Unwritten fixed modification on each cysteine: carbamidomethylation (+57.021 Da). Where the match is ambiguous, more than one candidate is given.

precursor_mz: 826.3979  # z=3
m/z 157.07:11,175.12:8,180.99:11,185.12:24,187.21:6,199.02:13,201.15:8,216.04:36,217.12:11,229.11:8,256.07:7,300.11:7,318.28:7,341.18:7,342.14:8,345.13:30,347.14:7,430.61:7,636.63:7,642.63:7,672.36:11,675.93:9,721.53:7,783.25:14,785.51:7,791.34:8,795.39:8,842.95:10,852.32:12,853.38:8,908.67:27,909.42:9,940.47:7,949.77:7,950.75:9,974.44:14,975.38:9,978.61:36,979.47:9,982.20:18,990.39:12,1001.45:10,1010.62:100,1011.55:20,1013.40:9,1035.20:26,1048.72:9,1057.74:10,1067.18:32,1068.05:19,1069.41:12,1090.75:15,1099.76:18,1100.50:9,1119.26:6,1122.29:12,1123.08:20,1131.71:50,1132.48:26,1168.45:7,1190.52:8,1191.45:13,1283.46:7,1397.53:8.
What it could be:
  SQELGFLIM[+15.9949]DHSEPETEMVIR [75%]
  SQELGFLIMDHSEPETEM[+15.9949]VIR [25%]
From protein: Amidohydrolase family protein (HMPREF0389_00790, D6GQ15); Residues: 169-189; Organism: Filifactor alocis; Measured neutral mass: 2476.172 Da
Assigned peaks for the leading candidate:
m/z 157.07:11 = y1-18,175.12:8 = y1,180.99:11 = n/a,185.12:24 = n/a,187.21:6 = n/a,199.02:13 = b2-17,201.15:8 = n/a,216.04:36 = b2,217.12:11 = n/a,229.11:8 = n/a,256.07:7 = n/a,300.11:7 = n/a,318.28:7 = n/a,341.18:7 = n/a,342.14:8 = n/a,345.13:30 = b3,347.14:7 = n/a,430.61:7 = n/a,636.63:7 = n/a,642.63:7 = n/a,672.36:11 = n/a,675.93:9 = n/a,721.53:7 = n/a,783.25:14 = n/a,785.51:7 = n/a,791.34:8 = n/a,795.39:8 = y13^2,842.95:10 = y14-18^2,852.32:12 = y14^2,853.38:8 = n/a,908.67:27 = y15^2,909.42:9 = n/a,940.47:7 = n/a,949.77:7 = n/a,950.75:9 = n/a,974.44:14 = y8,975.38:9 = y8 M+1,978.61:36 = n/a,979.47:9 = n/a,982.20:18 = y16^2,990.39:12 = n/a,1001.45:10 = y17-18^2,1010.62:100 = y17^2,1011.55:20 = n/a,1013.40:9 = n/a,1035.20:26 = n/a,1048.72:9 = n/a,1057.74:10 = n/a,1067.18:32 = y18^2,1068.05:19 = n/a,1069.41:12 = n/a,1090.75:15 = n/a,1099.76:18 = n/a,1100.50:9 = n/a,1119.26:6 = n/a,1122.29:12 = n/a,1123.08:20 = n/a,1131.71:50 = y19^2,1132.48:26 = n/a,1168.45:7 = n/a,1190.52:8 = y10,1191.45:13 = n/a,1283.46:7 = n/a,1397.53:8 = n/a.

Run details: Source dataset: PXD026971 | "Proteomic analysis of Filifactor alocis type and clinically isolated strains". Species sampled: Filifactor alocis. Conditions of this sample: material: cells; medium: fastidious anaerobe agar; time: 3 days; extract: tryptic digest (PreOmics iST). Protein digestion was performed with trypsin. The fragmentation method was HCD, and the measurements were made on Orbitrap Fusion. MS2 resolution: low (0.5 m/z tolerance).